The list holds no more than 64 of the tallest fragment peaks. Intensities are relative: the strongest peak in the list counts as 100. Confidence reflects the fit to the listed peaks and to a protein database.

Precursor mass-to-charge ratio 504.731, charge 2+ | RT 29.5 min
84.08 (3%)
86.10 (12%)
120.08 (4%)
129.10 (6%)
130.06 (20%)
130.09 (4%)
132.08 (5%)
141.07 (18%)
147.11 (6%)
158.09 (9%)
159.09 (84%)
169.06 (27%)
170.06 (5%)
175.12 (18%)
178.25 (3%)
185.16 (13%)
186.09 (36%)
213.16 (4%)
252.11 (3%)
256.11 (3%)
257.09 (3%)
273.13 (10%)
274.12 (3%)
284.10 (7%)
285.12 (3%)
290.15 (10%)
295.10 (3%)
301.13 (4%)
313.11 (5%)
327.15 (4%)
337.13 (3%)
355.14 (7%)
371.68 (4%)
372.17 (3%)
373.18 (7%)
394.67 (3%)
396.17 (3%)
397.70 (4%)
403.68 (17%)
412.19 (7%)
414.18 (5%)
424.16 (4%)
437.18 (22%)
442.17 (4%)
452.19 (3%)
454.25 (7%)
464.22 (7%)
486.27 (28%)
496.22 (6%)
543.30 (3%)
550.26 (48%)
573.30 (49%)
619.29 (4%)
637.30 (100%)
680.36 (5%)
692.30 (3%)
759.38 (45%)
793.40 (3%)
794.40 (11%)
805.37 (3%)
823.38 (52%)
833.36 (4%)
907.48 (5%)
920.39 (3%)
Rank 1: ANWSLM(ox)DR - 99%
PTMs: oxidation on M6
Chemical formula: C42H65N13O14S
Theoretical neutral mass: 1007.4495 Da
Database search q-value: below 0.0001
Measured neutral mass: 1007.447 Da
Identified fragments: 86.10 (immonium L/I), 158.09 (a2), 159.09 (immonium W), 169.06 (b2-NH3), 175.12 (y1), 186.09 (b2), 256.11 (internal WS-H2O), 273.13 (internal NW-CO), 274.12 (internal WS), 290.15 (y2), 301.13 (internal NW), 355.14 (b3-NH3), 372.17 (b3), 373.18 (y3-CH4SO), 403.68 (y6-NH3²⁺), 412.19 (y6²⁺), 437.18 (y3), 442.17 (b4-NH3), 486.27 (y4-CH4SO), 496.22 (precursor-NH3²⁺), 550.26 (y4), 573.30 (y5-CH4SO), 619.29 (y5-H2O), 637.30 (y5), 759.38 (y6-CH4SO), 805.37 (y6-H2O), 823.38 (y6), 920.39 (y7-NH3)

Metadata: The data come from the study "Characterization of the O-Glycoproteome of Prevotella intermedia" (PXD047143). Organism: Prevotella intermedia ATCC 25611 = DSM 20706. The sample: strain: ATCC 25611. Digestion protease: trypsin. Instrument used: Orbitrap Fusion Lumos.